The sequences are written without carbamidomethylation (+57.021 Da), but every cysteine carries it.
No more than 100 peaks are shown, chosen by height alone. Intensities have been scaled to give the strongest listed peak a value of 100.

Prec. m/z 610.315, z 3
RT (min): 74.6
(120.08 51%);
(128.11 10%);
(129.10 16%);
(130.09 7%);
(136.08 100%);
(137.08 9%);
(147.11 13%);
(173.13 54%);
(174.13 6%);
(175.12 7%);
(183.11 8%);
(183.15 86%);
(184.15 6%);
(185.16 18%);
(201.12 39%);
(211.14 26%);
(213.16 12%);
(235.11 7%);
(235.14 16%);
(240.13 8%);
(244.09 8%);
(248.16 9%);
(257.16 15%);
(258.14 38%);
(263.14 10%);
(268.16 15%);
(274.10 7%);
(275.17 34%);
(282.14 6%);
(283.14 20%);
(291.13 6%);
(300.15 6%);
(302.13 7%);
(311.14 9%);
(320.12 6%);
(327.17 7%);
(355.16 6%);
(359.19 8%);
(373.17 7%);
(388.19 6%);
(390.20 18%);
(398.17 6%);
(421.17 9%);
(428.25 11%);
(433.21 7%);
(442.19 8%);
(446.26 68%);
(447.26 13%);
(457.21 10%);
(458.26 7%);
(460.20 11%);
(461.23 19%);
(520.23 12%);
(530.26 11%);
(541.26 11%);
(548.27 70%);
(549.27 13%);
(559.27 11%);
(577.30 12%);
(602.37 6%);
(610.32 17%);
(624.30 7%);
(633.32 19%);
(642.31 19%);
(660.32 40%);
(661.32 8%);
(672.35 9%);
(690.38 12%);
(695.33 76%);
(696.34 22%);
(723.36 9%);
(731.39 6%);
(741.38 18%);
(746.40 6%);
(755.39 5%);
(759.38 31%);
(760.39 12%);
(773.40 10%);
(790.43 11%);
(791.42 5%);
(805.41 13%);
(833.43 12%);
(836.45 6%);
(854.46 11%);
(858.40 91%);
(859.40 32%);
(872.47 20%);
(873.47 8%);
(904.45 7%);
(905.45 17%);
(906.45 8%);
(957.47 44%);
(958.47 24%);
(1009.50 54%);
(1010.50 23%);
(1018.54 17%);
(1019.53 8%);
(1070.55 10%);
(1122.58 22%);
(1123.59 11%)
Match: VTSGLSDVIVYFSADQK
Reliability: 0.99
Next best: none
Modifications: none
Formula: C82H129N19O28
Theoretical neutral mass: 1827.9254 Da
Matched intensity: 62%
Cleavages seen: 12 of 16
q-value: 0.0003
Protein match: Heterogeneous nuclear ribonucleoprotein R-like (LOC116302305, A0A6P8IKW7)
Fragment assignments: 147.11 y1; 275.17 y2; 390.20 y3; 461.23 y4; 548.27 y5; 695.33 y6; 858.40 y7; 957.47 y8; 1070.55 y9; 201.12 b2; 458.26 b5; 660.32 b7; 759.38 b8; 872.47 b9; 129.10 y1-H2O; 130.09 y1-NH3; 257.16 y2-H2O; 258.14 y2-NH3; 373.17 y3-NH3; 530.26 y5-H2O; 183.11 b2-H2O; 327.17 b4-H2O; 642.31 b7-H2O; 741.38 b8-H2O; 854.46 b9-H2O; 173.13 a2; 731.39 a8; 185.16 VI-CO internal; 213.16 VI internal; 235.11 FS internal; 235.14 VY-CO internal; 244.09 DQ internal; 263.14 VY internal; 274.10 SAD internal; 283.14 YF-CO internal; 302.13 SDV internal; 311.14 YF internal; 359.19 TSGL internal; 398.17 YFS internal; 421.17 FSAD internal; 120.08 imm. F; 136.08 imm. Y; 137.08 imm. Y iso1; 174.13 a2 iso1; 549.27 y5 iso1; 661.32 b7 iso1; 696.34 y6 iso1; 760.39 b8 iso1; 859.40 y7 iso1; 873.47 b9 iso1; 958.47 y8 iso1

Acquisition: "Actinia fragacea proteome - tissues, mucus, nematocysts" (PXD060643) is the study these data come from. Organism: Actinia fragacea. Sample details: material: nematocysts; extract: SDT buffer protein extract, trypsin digest. Enzyme used for proteolysis: trypsin. Instrument | Q Exactive HF.